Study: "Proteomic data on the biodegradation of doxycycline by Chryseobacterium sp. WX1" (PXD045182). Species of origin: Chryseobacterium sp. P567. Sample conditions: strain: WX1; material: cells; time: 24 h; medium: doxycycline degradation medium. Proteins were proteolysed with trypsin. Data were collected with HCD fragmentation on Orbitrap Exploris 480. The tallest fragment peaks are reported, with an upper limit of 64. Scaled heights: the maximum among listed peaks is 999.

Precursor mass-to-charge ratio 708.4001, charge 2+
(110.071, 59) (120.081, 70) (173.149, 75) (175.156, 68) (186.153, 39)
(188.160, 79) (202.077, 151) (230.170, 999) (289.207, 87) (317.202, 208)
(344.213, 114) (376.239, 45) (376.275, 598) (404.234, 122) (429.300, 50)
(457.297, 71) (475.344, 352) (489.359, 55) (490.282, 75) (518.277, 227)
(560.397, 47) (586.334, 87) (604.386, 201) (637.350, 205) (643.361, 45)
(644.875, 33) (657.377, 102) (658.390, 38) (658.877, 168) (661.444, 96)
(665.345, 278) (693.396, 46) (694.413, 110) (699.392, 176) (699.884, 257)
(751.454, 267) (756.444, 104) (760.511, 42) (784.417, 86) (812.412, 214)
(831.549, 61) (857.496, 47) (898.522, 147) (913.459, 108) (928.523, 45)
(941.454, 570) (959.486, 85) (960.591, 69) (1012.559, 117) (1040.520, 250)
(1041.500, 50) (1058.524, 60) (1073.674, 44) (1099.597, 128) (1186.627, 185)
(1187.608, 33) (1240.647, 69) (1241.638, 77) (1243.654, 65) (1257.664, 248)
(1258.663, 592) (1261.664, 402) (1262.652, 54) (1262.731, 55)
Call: (+229.16)-SSNFFEVK(+229.16)
Estimated probability: 99%
Alternative assignments: none
Modifications: a TMT 6/10/11-plex tag on the N-terminus and a TMT 6/10/11-plex tag on K8
Formula: C60[13C]8H104N12[15N]2O18
Mass error: -0.4 ppm
Matched intensity: 60%
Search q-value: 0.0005
Source protein: YceI family protein (EU348_16195, A0A411DQM5)
Protein positions: 98-105
Stretches of unproven order: none
Fragment annotation:
376.275  y1
475.344  y2
604.386  y3
751.454  y4
898.522  y5
1012.559  y6
1099.597  y7
317.202  b1
404.234  b2
518.277  b3
665.345  b4
812.412  b5
941.454  b6
1040.520  b7
289.207  a1
376.239  a2
490.282  a3
637.350  a4
784.417  a5
913.459  a6
699.392  parent-H2O++
699.884  parent-NH3++
120.081  immonium F
230.170  tag ion